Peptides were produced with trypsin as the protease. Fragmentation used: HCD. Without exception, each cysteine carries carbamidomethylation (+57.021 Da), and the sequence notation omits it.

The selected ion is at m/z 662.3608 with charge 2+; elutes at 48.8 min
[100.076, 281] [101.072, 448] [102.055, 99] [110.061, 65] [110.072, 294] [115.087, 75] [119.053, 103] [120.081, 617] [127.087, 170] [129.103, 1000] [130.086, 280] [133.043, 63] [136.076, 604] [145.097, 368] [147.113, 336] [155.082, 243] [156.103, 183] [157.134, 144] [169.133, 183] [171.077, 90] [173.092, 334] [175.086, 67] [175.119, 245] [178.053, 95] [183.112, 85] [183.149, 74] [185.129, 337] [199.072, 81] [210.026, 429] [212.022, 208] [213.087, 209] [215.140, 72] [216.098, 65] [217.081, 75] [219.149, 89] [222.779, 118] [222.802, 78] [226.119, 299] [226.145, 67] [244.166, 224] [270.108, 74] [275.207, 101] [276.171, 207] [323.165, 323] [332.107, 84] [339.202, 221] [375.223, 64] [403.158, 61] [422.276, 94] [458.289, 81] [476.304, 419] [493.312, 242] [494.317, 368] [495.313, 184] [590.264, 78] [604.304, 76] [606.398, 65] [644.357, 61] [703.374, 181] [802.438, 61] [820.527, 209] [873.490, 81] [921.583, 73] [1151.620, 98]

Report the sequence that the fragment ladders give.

Charge 2+ and m/z 662.3608 put the neutral mass of the precursor at 1322.707 Da.

y ladder, starting at 19.018 for water plus a proton, read from the C-terminus:
y1 147.113: +128.095 = K
y2 275.207: +128.094 = K
y3 422.276: +147.069 = F
y4 493.312: +71.036 = A
y5 606.398: +113.086 = L/I
y7 820.527: +214.129 = a gap, perhaps L/I + T
y8 921.583: +101.056 = T
y10 1151.620: +230.037 = perhaps D + D
Last y ion to MH+: 172.09 = a gap, perhaps A + T

Together the steps give [172.09 Da][230.037 Da]T[214.129 Da]LAFKK, with each open stretch written as its mass. I and L are not distinguished.

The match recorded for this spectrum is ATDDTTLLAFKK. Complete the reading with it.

AT accounts for the 172.09 gap (calc. 172.085).
DD accounts for the 230.037 gap (calc. 230.054).
TL accounts for the 214.129 gap (calc. 214.132).
Peptide mass: 1322.708 Da (calculated).

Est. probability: 99%
Peak annotations: F immonium at 120.081 | y1-H2O at 129.103 | y1-NH3 at 130.086 | a2 at 145.097 | y1 at 147.113 | b2-H2O at 155.082 | b2 at 173.092 | b3-H2O at 270.108 | y2 at 275.207 | internal TDD at 332.107 | y3 at 422.276 | y4 at 493.312 | y5 at 606.398 | y7 at 820.527 | y8 at 921.583 | y10 at 1151.620